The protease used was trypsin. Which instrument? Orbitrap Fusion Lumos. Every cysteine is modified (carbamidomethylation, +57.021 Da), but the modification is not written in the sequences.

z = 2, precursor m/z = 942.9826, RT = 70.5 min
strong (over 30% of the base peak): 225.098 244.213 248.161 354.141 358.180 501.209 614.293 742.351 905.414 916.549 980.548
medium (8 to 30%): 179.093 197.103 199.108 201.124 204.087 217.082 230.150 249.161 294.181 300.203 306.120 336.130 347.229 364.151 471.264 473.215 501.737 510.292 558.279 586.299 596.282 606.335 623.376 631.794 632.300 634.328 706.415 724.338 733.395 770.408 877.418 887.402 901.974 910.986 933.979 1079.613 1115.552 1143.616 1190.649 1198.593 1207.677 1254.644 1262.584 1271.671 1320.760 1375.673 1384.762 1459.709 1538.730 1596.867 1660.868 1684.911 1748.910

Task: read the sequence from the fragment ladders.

A precursor at m/z 942.9826 with charge 2+ means a neutral mass of 1883.951 Da.

We read the y series from the C-terminus, starting from water plus a proton (19.018):
y2 248.161: +229.143 = a gap that fits K + T (order open)
y3 347.229: +99.068 = V
y4 510.292: +163.063 = Y
y5 623.376: +113.084 = L/I
y6 770.408: +147.032 = M(+15.99)
y8 980.548: +210.140 = a gap that fits L/I + P (order open)
y9 1143.616: +163.068 = Y
y10 1271.671: +128.055 = Q
y11 1384.762: +113.091 = L/I
y13 1660.868: +276.106 = a gap that fits E + F (order open)
Taking the last y ion from MH+ leaves 224.09 = a gap that fits H + S (order open)

b series from the N-terminal end, starting value H+ (1.007):
b2 225.098: +224.091 = a gap that fits H + S (order open)
b3 354.141: +129.043 = E
b4 501.209: +147.068 = F
b5 614.293: +113.084 = L/I
b6 742.351: +128.058 = Q
b7 905.414: +163.063 = Y
b9 1115.552: +210.138 = a gap that fits L/I + P (order open)
b10 1262.584: +147.032 = M(+15.99)
b11 1375.673: +113.089 = L/I
b12 1538.730: +163.057 = Y
Going from the last b ion to the whole peptide (MH+ minus water): 328.22 = a gap (residues unknown)

These singly charged ions give only part of the sequence: <gap 224.091>EFLQY<gap 210.138>M[Oxidation]LYV<gap 229.143>. Any L could be I.

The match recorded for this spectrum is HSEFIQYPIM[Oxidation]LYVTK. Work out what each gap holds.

224.091 Da is HS, whose residues add up to 224.091.
210.138 Da is PI, whose residues add up to 210.137.
229.143 Da is TK, whose residues add up to 229.143.
Its calculated mass is 1883.949 Da, and the precursor gives 1883.951.

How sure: confident, 99%
Ion assignments:
mz,ion
905.41,b7
225.10,b2
248.16,y2
742.35,b6
501.21,b4
614.29,b5
358.18,PIM[Oxidation] internal
980.55,y8
916.55,y8-64
354.14,b3
1143.62,y9
347.23,y3
586.30,a5
510.29,y4
910.99,prec-64^2+
1079.61,y9-64
1271.67,y10
877.42,a7
473.22,a4
1115.55,b9
634.33,PIM[Oxidation]LY internal
887.40,b7-18
471.26,PIM[Oxidation]L internal
1262.58,b10
623.38,y5
364.15,SEF internal
733.40,PIM[Oxidation]LYV internal
1207.68,y10-64
197.10,a2
230.15,y2-18
336.13,b3-18
724.34,b6-18
632.30,b10^2+ M+1
1596.87,y13-64
1375.67,b11
1320.76,y11-64
933.98,prec-18^2+
501.74,b8^2+
1254.64,y10-17
558.28,b9^2+
1384.76,y11
631.79,b10^2+
706.42,y6-64
596.28,b5-18
1660.87,y13
1538.73,b12
1198.59,b10-64
217.08,SE internal
770.41,y6
201.12,VT internal